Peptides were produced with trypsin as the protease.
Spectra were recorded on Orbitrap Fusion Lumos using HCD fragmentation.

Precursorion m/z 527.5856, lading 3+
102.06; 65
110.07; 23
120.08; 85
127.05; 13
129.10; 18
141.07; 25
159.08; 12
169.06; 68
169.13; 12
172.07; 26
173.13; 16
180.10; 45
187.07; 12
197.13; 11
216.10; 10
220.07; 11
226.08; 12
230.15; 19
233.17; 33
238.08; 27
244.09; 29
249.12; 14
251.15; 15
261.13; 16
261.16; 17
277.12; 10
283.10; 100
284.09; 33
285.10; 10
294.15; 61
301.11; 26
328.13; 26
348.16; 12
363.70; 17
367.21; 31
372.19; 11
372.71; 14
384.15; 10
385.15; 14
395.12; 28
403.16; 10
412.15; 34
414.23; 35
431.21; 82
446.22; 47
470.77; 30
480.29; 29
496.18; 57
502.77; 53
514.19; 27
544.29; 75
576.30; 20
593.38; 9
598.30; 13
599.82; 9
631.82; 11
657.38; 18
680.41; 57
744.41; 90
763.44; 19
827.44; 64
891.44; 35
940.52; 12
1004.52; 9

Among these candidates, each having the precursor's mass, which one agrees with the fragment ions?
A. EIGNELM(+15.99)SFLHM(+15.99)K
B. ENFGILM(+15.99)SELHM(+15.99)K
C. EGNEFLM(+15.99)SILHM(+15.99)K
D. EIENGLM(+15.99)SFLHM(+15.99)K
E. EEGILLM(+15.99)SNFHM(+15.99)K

C

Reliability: 99%
Annotated peaks:
294.15,y2 +M(+15.99)K
431.21,y3 +H
544.29,y4 +L
657.38,y5 +I
744.41,y6 +S
372.71,y6^2
891.44,y7 +M(+15.99)
446.22,y7^2
1004.52,y8 +L
502.77,y8^2
576.30,y9^2 +F
187.07,b2 +EG
301.11,b3 +N
129.10,y1-H2O
230.15,y2-CH4SO
277.12,y2-NH3
367.21,y3-CH4SO
480.29,y4-CH4SO
680.41,y6-CH4SO
363.70,y6-H2O^2
827.44,y7-CH4SO
414.23,y7-CH4SO^2
940.52,y8-CH4SO
470.77,y8-CH4SO^2
631.82,y10-H2O^2
169.06,b2-H2O
283.10,b3-H2O
284.09,b3-NH3
412.15,b4-H2O
102.06,a1
159.08,a2
172.07,int. GN
216.10,int. NE-CO
226.08,int. NE-H2O
233.17,int. FL-CO
244.09,int. NE
251.15,int. LH
261.13,int. LM(+15.99)
261.16,int. FL
285.10,int. HM(+15.99)
348.16,int. LM(+15.99)S
110.07,immonium H
120.08,immonium F